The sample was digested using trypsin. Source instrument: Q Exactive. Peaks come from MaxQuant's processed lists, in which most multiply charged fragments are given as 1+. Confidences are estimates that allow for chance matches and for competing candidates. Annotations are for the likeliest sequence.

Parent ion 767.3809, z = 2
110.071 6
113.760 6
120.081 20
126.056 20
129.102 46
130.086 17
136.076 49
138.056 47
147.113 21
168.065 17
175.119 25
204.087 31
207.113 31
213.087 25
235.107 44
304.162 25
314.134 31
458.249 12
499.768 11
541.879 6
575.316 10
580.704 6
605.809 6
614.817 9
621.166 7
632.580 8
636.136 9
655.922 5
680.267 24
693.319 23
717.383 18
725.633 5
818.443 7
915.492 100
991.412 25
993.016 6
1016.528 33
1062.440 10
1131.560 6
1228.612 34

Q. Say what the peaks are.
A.
ion	m/z
y1	175.119
y2	304.162
y5	575.316
y7	717.383
y8	818.443
y9	915.492
y9++	458.249
y10	1016.528
y11	1131.560
y12	1228.612
y12++	614.817
b2	235.107
y10-H2O++	499.768
y12-H2O++	605.809
a2	207.113
internal PD	213.087
internal PDT	314.134
imm Y	136.076

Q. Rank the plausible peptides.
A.
- AYAPDTPTAAASIER, firm

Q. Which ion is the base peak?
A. That peak, m/z 915.492, is y9: the last 9 residues (PTAAASIER), charge 1+.